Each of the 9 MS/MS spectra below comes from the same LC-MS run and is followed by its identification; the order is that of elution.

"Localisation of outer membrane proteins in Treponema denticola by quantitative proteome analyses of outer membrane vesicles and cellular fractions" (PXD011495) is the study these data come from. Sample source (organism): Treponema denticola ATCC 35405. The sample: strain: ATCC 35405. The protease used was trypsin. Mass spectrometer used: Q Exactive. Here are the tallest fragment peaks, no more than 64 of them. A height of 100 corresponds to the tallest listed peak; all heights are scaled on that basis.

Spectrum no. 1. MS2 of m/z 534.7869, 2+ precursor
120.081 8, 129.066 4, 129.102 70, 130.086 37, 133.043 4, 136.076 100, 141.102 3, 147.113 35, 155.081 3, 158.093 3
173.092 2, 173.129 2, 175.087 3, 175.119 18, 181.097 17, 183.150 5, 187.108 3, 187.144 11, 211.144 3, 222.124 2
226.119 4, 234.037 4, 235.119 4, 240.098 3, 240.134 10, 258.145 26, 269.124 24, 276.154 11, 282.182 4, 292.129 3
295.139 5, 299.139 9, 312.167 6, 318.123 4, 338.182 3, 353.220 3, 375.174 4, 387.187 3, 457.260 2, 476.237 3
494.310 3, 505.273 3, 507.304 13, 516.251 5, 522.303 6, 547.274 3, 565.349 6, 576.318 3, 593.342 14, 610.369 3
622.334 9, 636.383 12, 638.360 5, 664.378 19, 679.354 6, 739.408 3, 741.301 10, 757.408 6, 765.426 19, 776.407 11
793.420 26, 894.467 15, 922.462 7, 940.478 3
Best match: (+26.02)-ERPIAAEEK
Estimated confidence: highly likely
Other candidates: none
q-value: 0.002 | Residues whose order the peaks leave open: P3-I4
Peak annotations: y1 147.113, y2 276.154, y4 476.237, y5 547.274, y7 757.408, y8++ 457.260, b2 312.167, b4 522.303, b5 593.342, b6 664.378, b7 793.420, b8 922.462, y1-H2O 129.102, y1-NH3 130.086, y2-H2O 258.145, y3-H2O 387.187, b2-NH3 295.139, b4-NH3 505.273, b5-NH3 576.318, a4 494.310, a5 565.349, a6 636.383, a7 765.426, a8 894.467, int(PIA) 282.182, int(PIAA) 353.220

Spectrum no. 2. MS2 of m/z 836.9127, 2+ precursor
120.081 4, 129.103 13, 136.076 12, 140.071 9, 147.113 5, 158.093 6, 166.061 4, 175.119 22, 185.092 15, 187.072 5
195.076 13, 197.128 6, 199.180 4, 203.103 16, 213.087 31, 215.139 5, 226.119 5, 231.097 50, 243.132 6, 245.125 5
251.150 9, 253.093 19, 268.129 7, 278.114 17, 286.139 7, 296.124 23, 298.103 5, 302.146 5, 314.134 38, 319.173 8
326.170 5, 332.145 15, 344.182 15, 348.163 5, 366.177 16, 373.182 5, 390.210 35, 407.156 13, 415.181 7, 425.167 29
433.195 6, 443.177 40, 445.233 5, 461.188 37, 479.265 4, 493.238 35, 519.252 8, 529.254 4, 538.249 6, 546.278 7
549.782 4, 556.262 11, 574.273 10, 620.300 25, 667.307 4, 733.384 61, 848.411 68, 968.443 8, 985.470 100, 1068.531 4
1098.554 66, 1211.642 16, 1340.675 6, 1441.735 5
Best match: ETTEIIHDITEAGSR picked at isotope +1
Estimated confidence: almost certain
Other candidates: none
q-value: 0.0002 | Residues whose order the peaks leave open: E1-T2, G13-S14
Peak annotations: y1 175.119, y3 319.173, y4 390.210, y5 519.252, y6 620.300, y7 733.384, y8 848.411, y9 985.470, y9++ 493.238, y10 1098.554, y10++ 549.782, y11 1211.642, y12 1340.675, y13 1441.735, b2 231.097, b3 332.145, b4 461.188, b5 574.273, y1-NH3 158.093, y2-NH3 245.125, y3-NH3 302.146, y4-NH3 373.182, y9-NH3 968.443, b2-H2O 213.087, b3-H2O 314.134, b4-H2O 443.177, b5-H2O 556.262, a2 203.103, a4 433.195, a5 546.278, int(IT-H2O) 197.128, int(IT) 215.139, int(EI) 243.132, int(IH) 251.150, int(HD) 253.093, int(TEI-H2O) 326.170, int(TEI) 344.182, int(IHD) 366.177, int(TTEI) 445.233, int(IIHD) 479.265

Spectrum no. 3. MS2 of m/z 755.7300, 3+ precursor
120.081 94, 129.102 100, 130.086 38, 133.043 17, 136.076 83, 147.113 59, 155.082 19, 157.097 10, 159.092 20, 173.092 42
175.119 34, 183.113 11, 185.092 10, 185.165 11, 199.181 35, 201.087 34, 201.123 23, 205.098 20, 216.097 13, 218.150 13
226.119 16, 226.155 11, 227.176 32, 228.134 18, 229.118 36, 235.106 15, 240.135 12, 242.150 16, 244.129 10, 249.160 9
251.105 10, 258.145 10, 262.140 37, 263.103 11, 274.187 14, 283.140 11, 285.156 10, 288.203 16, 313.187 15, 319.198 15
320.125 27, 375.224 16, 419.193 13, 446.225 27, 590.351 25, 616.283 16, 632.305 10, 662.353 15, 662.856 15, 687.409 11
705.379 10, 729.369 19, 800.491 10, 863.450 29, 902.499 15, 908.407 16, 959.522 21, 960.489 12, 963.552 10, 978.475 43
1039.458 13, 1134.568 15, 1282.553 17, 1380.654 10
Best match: AEPPKNEKDYQYIQALLDK picked at isotope +2
Estimated confidence: highly likely
Other candidates: none
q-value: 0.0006 | Residues whose order the peaks leave open: A1-E2, P3-Q11, Q14-L16
Peak annotations: y1 147.113, y2 262.140, y3 375.224, y6 687.409, y7 800.491, y8 963.552, b2 201.087, y1-H2O 129.102, y1-NH3 130.086, y2-H2O 244.129, a2 173.092, int(IQA) 313.187, immonium Y 136.076

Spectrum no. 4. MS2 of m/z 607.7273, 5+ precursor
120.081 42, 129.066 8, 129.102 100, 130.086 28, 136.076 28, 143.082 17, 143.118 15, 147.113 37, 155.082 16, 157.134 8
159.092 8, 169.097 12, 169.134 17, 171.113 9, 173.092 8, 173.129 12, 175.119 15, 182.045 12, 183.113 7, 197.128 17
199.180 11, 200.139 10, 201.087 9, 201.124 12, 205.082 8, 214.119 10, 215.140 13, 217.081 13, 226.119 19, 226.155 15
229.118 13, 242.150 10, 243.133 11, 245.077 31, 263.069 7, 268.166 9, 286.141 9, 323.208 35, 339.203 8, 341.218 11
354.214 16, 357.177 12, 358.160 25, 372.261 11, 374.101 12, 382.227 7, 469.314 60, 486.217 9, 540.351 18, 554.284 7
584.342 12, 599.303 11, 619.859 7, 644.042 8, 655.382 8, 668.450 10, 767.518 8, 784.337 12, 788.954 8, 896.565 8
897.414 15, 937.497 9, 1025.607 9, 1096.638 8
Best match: AGLDELLEDM(+15.99)PGAKPVAAAAAEEVKAPPKK picked at isotope +2
Estimated confidence: highly likely
Other candidates: AGLDELLEDMP(+15.99)GAKPVAAAAAEEVKAPPKK picked at isotope +2 (less likely)
Too few site-determining ions to place the modification firmly.
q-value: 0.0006 | Residues whose order the peaks leave open: A1-G2, L7-M10, P11-K14, P15-A17, P28-K29
Peak annotations for the leading candidate: y1 147.113, y3 372.261, y4 469.314, y5 540.351, y6 668.450, y7 767.518, y8 896.565, y9 1025.607, y10 1096.638, y11++ 584.342, y12++ 619.859, y13++ 655.382, y16++ 788.954, y20+++ 644.042, b2 129.066, b3 242.150, b4 357.177, b5 486.217, b6 599.303, y1-H2O 129.102, y1-NH3 130.086, int(AAA) 214.119, int(PGA) 226.119, int(PVA) 268.166, int(GLD) 286.141, int(PPK) 323.208, int(PVAA) 339.203, int(PGAK) 354.214, int(LDE) 358.160

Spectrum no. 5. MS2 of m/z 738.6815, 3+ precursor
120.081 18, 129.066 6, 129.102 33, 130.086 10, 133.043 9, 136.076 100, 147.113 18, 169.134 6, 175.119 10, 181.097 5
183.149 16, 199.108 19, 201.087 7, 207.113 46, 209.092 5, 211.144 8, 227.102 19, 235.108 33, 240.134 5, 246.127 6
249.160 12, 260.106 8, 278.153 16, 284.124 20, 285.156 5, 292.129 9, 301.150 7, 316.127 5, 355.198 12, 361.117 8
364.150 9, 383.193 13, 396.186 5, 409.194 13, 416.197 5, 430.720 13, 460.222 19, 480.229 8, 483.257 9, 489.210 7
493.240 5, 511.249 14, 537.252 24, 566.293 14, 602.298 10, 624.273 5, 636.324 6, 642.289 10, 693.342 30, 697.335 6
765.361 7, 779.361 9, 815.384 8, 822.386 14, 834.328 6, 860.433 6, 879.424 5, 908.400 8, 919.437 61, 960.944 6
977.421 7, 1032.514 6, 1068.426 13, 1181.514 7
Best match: YAESEKAEC(+57.02)LLPEGVGAMMK picked at isotope +1
Estimated confidence: almost certain
Other candidates: none
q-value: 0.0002 | Residues whose order the peaks leave open: Y1-A2, S4-A7
Peak annotations: y1 147.113, y2 278.153, y3 409.194, y4 480.229, y5 537.252, y6 636.324, y7 693.342, y8 822.386, y9 919.437, y9++ 460.222, y10 1032.514, b2 235.108, b3 364.150, b7 779.361, b8 908.400, b9 1068.426, b10 1181.514, y1-H2O 129.102, y1-NH3 130.086, a2 207.113, int(GA) 129.066, int(LP-CO) 183.149, int(PE-CO) 199.108, int(AE) 201.087, int(PE-H2O) 209.092, int(LP) 211.144, int(PE) 227.102, int(GAM) 260.106, int(PEG) 284.124, int(GVGA) 285.156, int(AEC(+57.02)) 361.117, int(PEGV) 383.193, int(KAEC(+57.02)) 489.210, int(PEGVGA) 511.249, immonium C(cam) 133.043, immonium Y 136.076

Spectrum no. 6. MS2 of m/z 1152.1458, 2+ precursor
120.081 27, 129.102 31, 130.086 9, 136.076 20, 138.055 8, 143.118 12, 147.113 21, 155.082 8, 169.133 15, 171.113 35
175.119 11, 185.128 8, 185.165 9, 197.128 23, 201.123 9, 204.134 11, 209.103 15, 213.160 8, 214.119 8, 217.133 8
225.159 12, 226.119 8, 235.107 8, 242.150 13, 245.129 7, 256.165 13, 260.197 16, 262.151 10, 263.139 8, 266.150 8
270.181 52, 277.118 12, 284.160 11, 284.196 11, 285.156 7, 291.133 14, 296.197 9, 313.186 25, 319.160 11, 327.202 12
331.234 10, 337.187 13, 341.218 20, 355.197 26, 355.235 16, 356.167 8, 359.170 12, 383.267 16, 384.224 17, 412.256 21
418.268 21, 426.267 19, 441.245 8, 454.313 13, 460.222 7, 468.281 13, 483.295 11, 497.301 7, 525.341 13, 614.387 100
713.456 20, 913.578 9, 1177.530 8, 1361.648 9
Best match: AVVIAAAGPFNTGGYSIVPVSAIK picked at isotope +1
Estimated confidence: highly likely
Other candidates: none
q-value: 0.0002 | Residues whose order the peaks leave open: A1-V2, A7-Y15, S16-I17, P19-V20
Peak annotations: y1 147.113, y2 260.197, y3 331.234, y4 418.268, y6 614.387, y7 713.456, y9 913.578, b2 171.113, b3 270.181, b4 383.267, b6 525.341, y1-H2O 129.102, y1-NH3 130.086, a2 143.118, int(AAA) 214.119, int(AGP) 226.119, int(IAA) 256.165, int(PVS-H2O) 266.150, int(PVS) 284.160, int(VIA) 284.196, int(VPV) 296.197, int(IAAA) 327.202, int(PVSA) 355.197, int(VIAA) 355.235, int(PFN) 359.170, int(PFNT) 460.222, int(PVSAI) 468.281, immonium F 120.081, immonium Y 136.076

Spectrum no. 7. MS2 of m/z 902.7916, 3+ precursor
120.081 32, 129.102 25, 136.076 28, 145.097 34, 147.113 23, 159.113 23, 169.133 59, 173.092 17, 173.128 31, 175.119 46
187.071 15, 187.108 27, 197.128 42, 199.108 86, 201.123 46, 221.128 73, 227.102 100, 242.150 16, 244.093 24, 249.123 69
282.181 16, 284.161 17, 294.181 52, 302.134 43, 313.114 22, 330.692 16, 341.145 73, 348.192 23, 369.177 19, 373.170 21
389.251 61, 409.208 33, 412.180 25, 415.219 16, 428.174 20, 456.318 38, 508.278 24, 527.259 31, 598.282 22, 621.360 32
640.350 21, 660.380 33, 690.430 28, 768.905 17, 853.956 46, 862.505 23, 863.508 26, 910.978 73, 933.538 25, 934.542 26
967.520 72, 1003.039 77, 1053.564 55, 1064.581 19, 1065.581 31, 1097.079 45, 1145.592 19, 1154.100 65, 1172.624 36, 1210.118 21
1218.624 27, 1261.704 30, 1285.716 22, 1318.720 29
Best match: TAPENSTALNGLAYILAETDRDLTR picked at isotope +1
Estimated confidence: highly likely
Other candidates: none
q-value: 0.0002 | Residues whose order the peaks leave open: T1-A2, G11-L12, A13-D20, R21-D22, L23-T24
Peak annotations: y1 175.119, y3 389.251, y5 660.380, y5++ 330.692, y13++ 768.905, y15++ 853.956, y16++ 910.978, y17++ 967.520, y18++ 1003.039, y19++ 1053.564, y20++ 1097.079, y21++ 1154.100, y22++ 1218.624, b2 173.092, y21-NH3++ 1145.592, y22-NH3++ 1210.118, a2 145.097, a3 242.150, int(AET) 302.134, int(PEN) 341.145, int(LAY) 348.192, int(APEN) 412.180, int(LAET) 415.219, immonium Y 136.076

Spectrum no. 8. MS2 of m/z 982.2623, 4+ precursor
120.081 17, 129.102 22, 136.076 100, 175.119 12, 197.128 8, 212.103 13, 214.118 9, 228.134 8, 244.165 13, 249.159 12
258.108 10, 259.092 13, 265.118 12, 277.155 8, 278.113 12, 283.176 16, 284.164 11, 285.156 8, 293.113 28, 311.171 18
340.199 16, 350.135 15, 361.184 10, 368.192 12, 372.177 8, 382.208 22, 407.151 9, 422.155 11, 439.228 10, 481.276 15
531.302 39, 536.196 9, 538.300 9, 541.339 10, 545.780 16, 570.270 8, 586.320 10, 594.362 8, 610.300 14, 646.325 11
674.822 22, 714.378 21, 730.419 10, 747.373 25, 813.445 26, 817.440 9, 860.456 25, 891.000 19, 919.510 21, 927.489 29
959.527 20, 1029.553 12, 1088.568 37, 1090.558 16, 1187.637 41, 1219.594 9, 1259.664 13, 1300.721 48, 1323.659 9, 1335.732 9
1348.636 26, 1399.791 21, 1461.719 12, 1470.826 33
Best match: KGTGELGAVNYEELLYEGYGPGGVAVLVEVLTDNKNR picked at isotope +2
Estimated confidence: almost certain
Other candidates: none
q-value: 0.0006 | Residues whose order the peaks leave open: K1-L6, G7-A8, L15-E17, G18-Y19, P21-V24, N34-N36
Peak annotations: y1 175.119, y4 531.302, y5 646.325, y6 747.373, y7 860.456, y8 959.527, y9 1088.568, y10 1187.637, y11 1300.721, y12 1399.791, y13 1470.826, y17++ 891.000, y18++ 919.510, y20++ 1029.553, b6 586.320, b8 714.378, b9 813.445, b10 927.489, b11 1090.558, b11++ 545.780, b12 1219.594, b12++ 610.300, b13 1348.636, b13++ 674.822, b14 1461.719, int(GPG) 212.103, int(VN) 214.118, int(GAV) 228.134, int(LY-CO) 249.159, int(EE) 259.092, int(YE-CO) 265.118, int(LY) 277.155, int(NY) 278.113, int(AVN) 285.156, int(YE) 293.113, int(PGGV) 311.171, int(YEG) 350.135, int(EEL) 372.177, int(PGGVA) 382.208, int(YEE) 422.155, int(PGGVAV) 481.276, int(NYEE) 536.196, immonium Y 136.076

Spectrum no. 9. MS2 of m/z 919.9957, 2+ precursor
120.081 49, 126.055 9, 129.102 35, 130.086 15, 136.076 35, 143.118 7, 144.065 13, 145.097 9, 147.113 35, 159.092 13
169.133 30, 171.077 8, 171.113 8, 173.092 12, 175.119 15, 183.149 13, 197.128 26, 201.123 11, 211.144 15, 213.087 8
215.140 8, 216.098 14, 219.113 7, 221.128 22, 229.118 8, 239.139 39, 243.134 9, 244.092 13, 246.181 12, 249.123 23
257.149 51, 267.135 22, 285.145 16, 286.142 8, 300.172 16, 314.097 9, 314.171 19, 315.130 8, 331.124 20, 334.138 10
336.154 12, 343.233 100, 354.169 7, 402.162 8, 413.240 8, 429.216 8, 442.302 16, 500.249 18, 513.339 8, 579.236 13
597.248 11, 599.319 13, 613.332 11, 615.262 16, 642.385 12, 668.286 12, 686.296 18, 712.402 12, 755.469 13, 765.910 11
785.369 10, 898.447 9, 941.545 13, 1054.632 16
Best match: (+42.01)-ELSQDAVLWIEAVPVK
Estimated confidence: highly likely
Other candidates: none
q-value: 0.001 | Residues whose order the peaks leave open: E1-L2, S3-D5
Peak annotations: y1 147.113, y2 246.181, y3 343.233, y4 442.302, y5 513.339, y6 642.385, y7 755.469, y8 941.545, y9 1054.632, b2 285.145, b5 615.262, b6 686.296, b7 785.369, b8 898.447, y1-H2O 129.102, y1-NH3 130.086, b2-H2O 267.135, b3-H2O 354.169, b5-H2O 597.248, b6-H2O 668.286, a1 144.065, a2 257.149, int(AV-CO) 143.118, int(VP-CO) 169.133, int(AV) 171.113, int(VP) 197.128, int(LS) 201.123, int(IE-CO) 215.140, int(SQ) 216.098, int(IE) 243.134, int(QD) 244.092, int(DAV) 286.142, int(LW) 300.172, int(IEA) 314.171, int(QDA) 315.130, int(SQD) 331.124, int(SQDA) 402.162, int(IEAV) 413.240, int(WIE) 429.216, int(WIEA) 500.249, immonium W 159.092